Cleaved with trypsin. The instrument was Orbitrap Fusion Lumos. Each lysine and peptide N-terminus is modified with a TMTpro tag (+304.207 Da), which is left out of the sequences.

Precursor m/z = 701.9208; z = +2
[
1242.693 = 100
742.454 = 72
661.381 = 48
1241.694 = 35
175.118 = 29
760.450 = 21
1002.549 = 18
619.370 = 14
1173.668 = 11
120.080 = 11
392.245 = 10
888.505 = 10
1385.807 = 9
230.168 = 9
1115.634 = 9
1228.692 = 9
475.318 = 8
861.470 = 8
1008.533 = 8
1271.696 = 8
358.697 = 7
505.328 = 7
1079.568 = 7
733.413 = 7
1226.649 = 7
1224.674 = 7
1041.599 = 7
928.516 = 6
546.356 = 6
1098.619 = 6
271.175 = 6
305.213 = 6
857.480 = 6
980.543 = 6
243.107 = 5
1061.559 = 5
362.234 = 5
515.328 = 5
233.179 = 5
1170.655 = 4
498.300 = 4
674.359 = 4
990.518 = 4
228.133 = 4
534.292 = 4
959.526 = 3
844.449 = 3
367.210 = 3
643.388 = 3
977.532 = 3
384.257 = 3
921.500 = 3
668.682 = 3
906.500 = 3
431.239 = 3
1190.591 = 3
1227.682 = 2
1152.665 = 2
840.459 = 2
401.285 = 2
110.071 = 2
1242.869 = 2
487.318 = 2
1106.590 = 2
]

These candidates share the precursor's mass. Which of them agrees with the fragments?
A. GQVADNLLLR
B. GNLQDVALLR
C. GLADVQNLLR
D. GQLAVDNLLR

C, GLADVQNLLR.

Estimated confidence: near certain, 99%
Peak annotations:
* 175.118 = y1+
* 401.285 = y3+
* 515.328 = y4+
* 643.388 = y5+
* 742.454 = y6+
* 857.480 = y7+
* 928.516 = y8+
* 1041.599 = y9+
* 362.234 = b1+
* 475.318 = b2+
* 546.356 = b3+
* 661.381 = b4+
* 760.450 = b5+
* 888.505 = b6+
* 1002.549 = b7+
* 1115.634 = b8+
* 271.175 = y2-NH3+
* 384.257 = y3-NH3+
* 498.300 = y4-NH3+
* 840.459 = y7-NH3+
* 228.133 = int VQ
* 243.107 = int QN
* 305.213 = whole tag